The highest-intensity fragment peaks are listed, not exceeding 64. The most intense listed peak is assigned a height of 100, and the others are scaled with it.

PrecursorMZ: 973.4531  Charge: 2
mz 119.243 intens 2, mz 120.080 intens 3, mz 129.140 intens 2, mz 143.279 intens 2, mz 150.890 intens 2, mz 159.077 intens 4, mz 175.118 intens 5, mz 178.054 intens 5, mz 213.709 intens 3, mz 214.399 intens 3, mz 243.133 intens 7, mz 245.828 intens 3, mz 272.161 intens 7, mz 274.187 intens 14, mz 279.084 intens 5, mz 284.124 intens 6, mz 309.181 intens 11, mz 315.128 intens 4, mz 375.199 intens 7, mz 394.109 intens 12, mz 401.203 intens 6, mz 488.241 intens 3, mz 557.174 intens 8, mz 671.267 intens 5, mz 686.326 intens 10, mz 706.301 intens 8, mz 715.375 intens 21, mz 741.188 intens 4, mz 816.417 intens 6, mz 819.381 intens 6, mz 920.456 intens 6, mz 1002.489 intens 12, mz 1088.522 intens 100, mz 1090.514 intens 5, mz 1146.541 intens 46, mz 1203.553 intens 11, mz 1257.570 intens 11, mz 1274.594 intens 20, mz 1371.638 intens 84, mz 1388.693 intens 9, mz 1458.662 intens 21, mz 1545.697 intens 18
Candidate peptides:
1. SALESSPADPATLSEDEAR, 0.99
Mods: none
Elemental formula: C79H128N22O35
Calculated monoisotopic mass: 1944.8912 Da
Precursor mass error: +0.2 ppm
Explained intensity: 63%
Bonds covered: 12 of 18
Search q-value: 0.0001
Stretches of unproven order: S1-A2, P10-T12, S14-D16, E17-A18
Interpreted peaks: 159.077 (b2), 175.118 (y1), 243.133 (int. LE), 272.161 (b3), 284.124 (int. PAD), 375.199 (y3), 401.203 (b4), 488.241 (b5), 686.326 (y13^2), 706.301 (y6), 819.381 (y7), 1088.522 (y10), 1203.553 (y11), 1257.570 (y12-NH3), 1274.594 (y12), 1371.638 (y13), 1458.662 (y14), 1545.697 (y15)

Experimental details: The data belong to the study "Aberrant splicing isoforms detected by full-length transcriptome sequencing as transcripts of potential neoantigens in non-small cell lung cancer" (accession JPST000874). Species: Homo sapiens. Sample conditions: material: cultured cells; health: non-small cell lung cancer; strain: VMRC-LCD; extract: tryptic peptides, SCX-StageTip fractionated. The peptides result from digestion with trypsin. Instrument of acquisition: Orbitrap Fusion Lumos.